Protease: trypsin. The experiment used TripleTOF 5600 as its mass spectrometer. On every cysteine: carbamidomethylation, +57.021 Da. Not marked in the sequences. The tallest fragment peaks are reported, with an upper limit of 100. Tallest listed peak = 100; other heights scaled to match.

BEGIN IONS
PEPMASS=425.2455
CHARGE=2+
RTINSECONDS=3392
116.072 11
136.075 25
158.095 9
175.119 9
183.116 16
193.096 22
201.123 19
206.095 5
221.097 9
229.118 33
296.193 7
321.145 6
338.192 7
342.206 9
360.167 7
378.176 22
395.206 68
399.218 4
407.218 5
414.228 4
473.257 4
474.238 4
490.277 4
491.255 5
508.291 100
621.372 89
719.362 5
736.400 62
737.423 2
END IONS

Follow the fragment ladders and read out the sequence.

The precursor at m/z 425.2455, charge 2+, has a neutral mass of 848.476 Da.

From the C-terminus, the y series, with water plus one proton (19.018) as its origin:
y1 175.119: +156.101 = R
y3 395.206: +220.087 = possibly G + Y (order not shown)
y4 508.291: +113.085 = L/I
y5 621.372: +113.081 = L/I
y6 736.400: +115.028 = D
Last y -> MH+ (whole peptide): 113.08 = L/I

Beginning at a proton (1.007), read the b ions from the N-terminus:
b2 229.118: +228.111 = possibly D + L/I, or E + V, or M + P (order not shown)
b3 342.206: +113.088 = L/I

The steps fix LDLL[220.087]R, where a mass stands for residues that they leave open. Each L may be isoleucine.

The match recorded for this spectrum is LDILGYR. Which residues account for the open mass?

220.087 = GY (calculated 220.085)
The whole peptide comes to 848.476 Da, against 848.476 measured.

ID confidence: 0.99
Fragment matches:
- 175.119: y1
- 395.206: y3
- 508.291: y4
- 621.372: y5
- 736.400: y6
- 229.118: b2
- 342.206: b3
- 158.095: y1-NH3
- 378.176: y3-NH3
- 490.277: y4-H2O
- 491.255: y4-NH3
- 719.362: y6-NH3
- 201.123: a2
- 136.075: immonium Y